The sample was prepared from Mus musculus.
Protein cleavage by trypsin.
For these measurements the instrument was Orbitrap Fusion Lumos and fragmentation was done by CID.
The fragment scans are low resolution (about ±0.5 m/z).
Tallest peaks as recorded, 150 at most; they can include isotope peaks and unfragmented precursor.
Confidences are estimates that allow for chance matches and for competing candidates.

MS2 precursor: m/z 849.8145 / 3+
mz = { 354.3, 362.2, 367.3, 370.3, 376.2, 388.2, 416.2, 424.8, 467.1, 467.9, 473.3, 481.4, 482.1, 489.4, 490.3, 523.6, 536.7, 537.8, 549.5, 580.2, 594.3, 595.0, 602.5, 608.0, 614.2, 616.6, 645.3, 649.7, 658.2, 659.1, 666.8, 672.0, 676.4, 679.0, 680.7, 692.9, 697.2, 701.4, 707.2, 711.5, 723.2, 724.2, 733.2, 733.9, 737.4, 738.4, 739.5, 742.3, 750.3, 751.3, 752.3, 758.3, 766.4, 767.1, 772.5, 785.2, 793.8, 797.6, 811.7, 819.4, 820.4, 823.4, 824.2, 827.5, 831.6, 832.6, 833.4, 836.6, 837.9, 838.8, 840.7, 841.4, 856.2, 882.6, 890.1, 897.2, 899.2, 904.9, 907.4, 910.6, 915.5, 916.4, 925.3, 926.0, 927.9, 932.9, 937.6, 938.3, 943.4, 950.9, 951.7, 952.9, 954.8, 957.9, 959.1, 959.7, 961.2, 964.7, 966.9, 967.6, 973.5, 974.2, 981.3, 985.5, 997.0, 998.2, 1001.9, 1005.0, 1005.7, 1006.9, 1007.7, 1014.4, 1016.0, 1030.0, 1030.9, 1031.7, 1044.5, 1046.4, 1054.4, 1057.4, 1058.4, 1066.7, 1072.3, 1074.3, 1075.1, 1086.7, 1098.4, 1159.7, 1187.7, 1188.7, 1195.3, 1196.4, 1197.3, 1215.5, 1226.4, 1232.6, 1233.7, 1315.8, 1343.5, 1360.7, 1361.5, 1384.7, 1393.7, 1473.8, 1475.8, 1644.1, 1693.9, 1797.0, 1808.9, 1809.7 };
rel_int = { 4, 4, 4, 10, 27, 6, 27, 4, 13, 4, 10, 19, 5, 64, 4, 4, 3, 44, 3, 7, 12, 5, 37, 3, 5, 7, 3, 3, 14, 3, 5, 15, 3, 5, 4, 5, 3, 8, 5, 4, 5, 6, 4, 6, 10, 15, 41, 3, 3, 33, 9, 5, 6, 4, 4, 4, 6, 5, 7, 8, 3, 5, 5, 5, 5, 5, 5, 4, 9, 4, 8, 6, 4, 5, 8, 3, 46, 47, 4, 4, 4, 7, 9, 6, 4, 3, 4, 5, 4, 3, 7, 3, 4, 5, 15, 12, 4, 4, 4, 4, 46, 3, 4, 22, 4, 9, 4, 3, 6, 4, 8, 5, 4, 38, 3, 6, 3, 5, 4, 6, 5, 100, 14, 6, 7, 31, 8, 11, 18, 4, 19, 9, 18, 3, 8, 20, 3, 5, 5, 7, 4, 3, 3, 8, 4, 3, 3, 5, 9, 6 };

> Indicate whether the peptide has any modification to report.
Yes, this peptide has a TMT 6/10/11-plex tag on the N-terminus, carbamidomethylation on C10 and a TMT 6/10/11-plex tag on K17.

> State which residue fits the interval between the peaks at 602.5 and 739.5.
The step is 137.0; histidine (H) has residue mass 137.1 and matches it.

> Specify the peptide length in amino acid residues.
Residue count: 17.

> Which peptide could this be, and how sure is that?
(+229.16)-WPTHPLLIQC(+57.02)FADHILK(+229.16) [confident, 99%]

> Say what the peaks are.
1066.7 -> y_16++; 489.4 -> y_2; 904.9 -> b_13++; 899.2 -> y_13++; 973.5 -> b_14++; 537.8 -> b_7++; 739.5 -> y_4; 1030.0 -> b_15++; 602.5 -> y_3; 751.3 -> b_4; 1086.7 -> b_16++; 416.2 -> b_1; 376.2 -> y_1; 1232.6 -> y_8; 481.4 -> b_6++; 1187.7 -> b_8; 672.0 -> y_9-H2O++; 738.4 -> b_10++; 658.2 -> b_9++; 594.3 -> b_8++; 1159.7 -> a_8; 737.4 -> y_10++; 370.3 -> y_4++; 1808.9 -> b_13; 752.3 -> b_4 isotope; 1473.8 -> y_10; 1360.7 -> y_9; 388.2 -> a_1; 1809.7 -> b_13 isotope; 614.2 -> b_3; 1797.0 -> y_13; 490.3 -> y_2 isotope; 967.6 -> y_14++; 1188.7 -> b_8 isotope; 1475.8 -> b_10; 1361.5 -> y_9 isotope; 1233.7 -> y_8 isotope; 1693.9 -> b_12

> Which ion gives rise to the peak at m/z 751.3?
At m/z 751.3 the ion is b_4, which denotes the first 4 residues (WPTH), charge 1+.

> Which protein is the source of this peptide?
Ferrochelatase, mitochondrial (Fech, P22315), residues 226 to 242.

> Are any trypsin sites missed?
None present.